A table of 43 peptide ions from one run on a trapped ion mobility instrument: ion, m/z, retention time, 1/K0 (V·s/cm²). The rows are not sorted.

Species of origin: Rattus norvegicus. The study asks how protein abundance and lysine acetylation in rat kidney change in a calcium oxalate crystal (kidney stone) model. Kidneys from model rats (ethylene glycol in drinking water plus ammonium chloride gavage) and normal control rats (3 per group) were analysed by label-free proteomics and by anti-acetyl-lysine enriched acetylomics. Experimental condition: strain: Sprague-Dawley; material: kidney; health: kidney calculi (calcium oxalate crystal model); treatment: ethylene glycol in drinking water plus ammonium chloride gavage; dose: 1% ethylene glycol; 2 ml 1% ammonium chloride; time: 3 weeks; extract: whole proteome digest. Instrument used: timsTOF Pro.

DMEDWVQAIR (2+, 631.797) RT 68.9 min; 1/K0 = 0.917
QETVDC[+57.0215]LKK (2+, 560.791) RT 8.9 min; 1/K0 = 0.919
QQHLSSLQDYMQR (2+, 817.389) RT 34.6 min; 1/K0 = 1.098
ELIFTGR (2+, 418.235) RT 37.0 min; 1/K0 = 0.815
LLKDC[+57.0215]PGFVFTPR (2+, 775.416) RT 51.5 min; 1/K0 = 1.070
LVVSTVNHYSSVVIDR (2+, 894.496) RT 45.4 min; 1/K0 = 1.181
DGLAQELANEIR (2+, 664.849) RT 65.9 min; 1/K0 = 0.976
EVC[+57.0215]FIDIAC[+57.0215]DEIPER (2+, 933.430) RT 73.3 min; 1/K0 = 1.103
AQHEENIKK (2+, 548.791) RT 4.4 min; 1/K0 = 0.871
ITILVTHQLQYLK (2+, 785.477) RT 58.7 min; 1/K0 = 1.148
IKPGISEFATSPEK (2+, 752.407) RT 31.2 min; 1/K0 = 1.036
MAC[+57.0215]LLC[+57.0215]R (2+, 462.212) RT 29.1 min; 1/K0 = 0.811
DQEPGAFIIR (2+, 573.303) RT 49.5 min; 1/K0 = 0.911
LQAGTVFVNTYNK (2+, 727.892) RT 42.2 min; 1/K0 = 1.024
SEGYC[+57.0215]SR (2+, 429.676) RT 6.6 min; 1/K0 = 0.784
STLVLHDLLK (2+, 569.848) RT 52.0 min; 1/K0 = 0.945
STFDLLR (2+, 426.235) RT 48.8 min; 1/K0 = 0.792
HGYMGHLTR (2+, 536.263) RT 8.4 min; 1/K0 = 0.903
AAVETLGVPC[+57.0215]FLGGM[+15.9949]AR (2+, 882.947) RT 77.6 min; 1/K0 = 1.130
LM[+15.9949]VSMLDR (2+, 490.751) RT 41.0 min; 1/K0 = 0.835
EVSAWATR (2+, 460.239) RT 19.9 min; 1/K0 = 0.828
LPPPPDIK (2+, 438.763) RT 29.7 min; 1/K0 = 0.777
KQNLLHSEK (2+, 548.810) RT 6.5 min; 1/K0 = 0.918
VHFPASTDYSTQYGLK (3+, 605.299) RT 42.5 min; 1/K0 = 0.830
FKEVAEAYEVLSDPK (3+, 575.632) RT 50.2 min; 1/K0 = 0.847
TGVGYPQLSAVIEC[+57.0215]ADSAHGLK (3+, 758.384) RT 70.0 min; 1/K0 = 1.043
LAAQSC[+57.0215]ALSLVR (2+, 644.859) RT 46.2 min; 1/K0 = 0.968
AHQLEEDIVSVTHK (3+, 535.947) RT 29.7 min; 1/K0 = 0.841
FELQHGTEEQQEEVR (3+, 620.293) RT 20.8 min; 1/K0 = 0.869
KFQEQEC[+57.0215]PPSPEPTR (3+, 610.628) RT 15.5 min; 1/K0 = 0.908
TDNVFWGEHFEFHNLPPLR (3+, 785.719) RT 74.3 min; 1/K0 = 1.012
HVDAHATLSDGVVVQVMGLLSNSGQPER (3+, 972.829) RT 79.4 min; 1/K0 = 1.202
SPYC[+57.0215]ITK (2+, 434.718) RT 14.8 min; 1/K0 = 0.801
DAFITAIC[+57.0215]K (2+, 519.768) RT 47.2 min; 1/K0 = 0.859
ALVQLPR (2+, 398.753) RT 35.0 min; 1/K0 = 0.775
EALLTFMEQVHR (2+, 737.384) RT 64.6 min; 1/K0 = 1.075
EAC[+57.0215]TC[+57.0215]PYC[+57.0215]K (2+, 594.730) RT 9.1 min; 1/K0 = 0.922
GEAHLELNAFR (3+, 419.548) RT 37.9 min; 1/K0 = 0.778
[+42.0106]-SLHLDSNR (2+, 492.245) RT 10.6 min; 1/K0 = 0.850
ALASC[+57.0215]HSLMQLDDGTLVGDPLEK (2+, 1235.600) RT 68.1 min; 1/K0 = 1.338
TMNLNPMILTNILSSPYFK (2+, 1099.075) RT 85.1 min; 1/K0 = 1.254
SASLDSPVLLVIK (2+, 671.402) RT 75.8 min; 1/K0 = 0.971
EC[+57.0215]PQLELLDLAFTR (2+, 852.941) RT 81.3 min; 1/K0 = 1.109